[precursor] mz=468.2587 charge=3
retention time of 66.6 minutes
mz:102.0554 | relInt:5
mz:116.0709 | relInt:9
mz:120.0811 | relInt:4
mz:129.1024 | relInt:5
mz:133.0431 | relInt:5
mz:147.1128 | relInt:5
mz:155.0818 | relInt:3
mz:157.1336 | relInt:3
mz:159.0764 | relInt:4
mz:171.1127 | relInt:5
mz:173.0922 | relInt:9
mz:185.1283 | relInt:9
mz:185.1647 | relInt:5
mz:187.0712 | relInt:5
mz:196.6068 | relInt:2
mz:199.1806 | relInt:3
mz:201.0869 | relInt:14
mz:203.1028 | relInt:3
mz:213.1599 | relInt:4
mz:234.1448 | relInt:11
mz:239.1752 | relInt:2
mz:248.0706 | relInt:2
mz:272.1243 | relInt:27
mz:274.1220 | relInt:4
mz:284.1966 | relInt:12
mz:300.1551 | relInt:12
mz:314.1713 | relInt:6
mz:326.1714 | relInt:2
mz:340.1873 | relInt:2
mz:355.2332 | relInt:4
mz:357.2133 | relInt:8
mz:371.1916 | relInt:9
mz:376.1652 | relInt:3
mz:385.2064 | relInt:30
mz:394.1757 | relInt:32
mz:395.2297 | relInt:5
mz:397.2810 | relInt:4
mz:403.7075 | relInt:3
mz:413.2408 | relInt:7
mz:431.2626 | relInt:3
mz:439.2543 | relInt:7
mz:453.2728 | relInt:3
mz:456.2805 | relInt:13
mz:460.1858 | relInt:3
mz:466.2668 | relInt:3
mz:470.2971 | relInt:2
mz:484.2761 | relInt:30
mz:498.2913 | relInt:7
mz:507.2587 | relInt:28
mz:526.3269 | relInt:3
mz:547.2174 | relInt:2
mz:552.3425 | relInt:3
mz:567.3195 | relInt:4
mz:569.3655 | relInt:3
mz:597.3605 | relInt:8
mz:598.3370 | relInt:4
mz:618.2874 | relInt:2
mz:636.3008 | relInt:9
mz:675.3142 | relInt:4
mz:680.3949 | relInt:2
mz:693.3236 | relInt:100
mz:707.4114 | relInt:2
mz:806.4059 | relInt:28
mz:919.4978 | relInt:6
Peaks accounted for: {"y1": 147.1128, "y2": 234.1448, "y3": 394.1757, "y4": 507.2587, "y5": 636.3008, "y6": 693.3236, "y7": 806.4059, "y7++": 403.7075, "y8": 919.4978, "b2": 201.0869, "b3": 272.1243, "b4": 385.2064, "b5": 484.2761, "b6": 597.3605, "y1-H2O": 129.1024, "y3-H2O": 376.1652, "y5-H2O": 618.2874, "y6-H2O": 675.3142, "b5-H2O": 466.2668, "a2": 173.0922, "a4": 357.2133, "a5": 456.2805, "a6": 569.3655, "internal AL-CO": 157.1336, "internal GE-CO": 159.0764, "internal IG": 171.1127, "internal AL": 185.1283, "internal LV-CO": 185.1647, "internal GE": 187.0712, "internal LV": 213.1599, "internal C[Carbamidomethyl]S": 248.0706, "internal IC[Carbamidomethyl]": 274.1220, "internal ALV": 284.1966, "internal IGE": 300.1551, "internal EAL": 314.1713, "internal ALVI": 397.2810, "internal EALV": 413.2408, "internal GEIC[Carbamidomethyl]": 460.1858, "imm(E)": 102.0554, "imm(C(cam))": 133.0431}
Leading candidate: AEALVIIGEIC[Carbamidomethyl]SK
Match confidence: confident
Modified residues: carbamidomethylation on C11; Formula: C61H107N15O20S; Theoretical neutral mass: 1401.7538 Da; Bonds covered: 11 of 12; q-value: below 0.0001; Precursor neutral mass: 1401.754 Da; Stretches of unproven order: A1-E2

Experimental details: Material from Sordaria macrospora was analysed. Sample conditions: strain: R19027 (wild type); genotype: wild type; genome: PRJNA391581; material: mycelium; time: 7 days; medium: BMM liquid medium; method: trypsin digestion, pH 8. Protease for the digest: trypsin.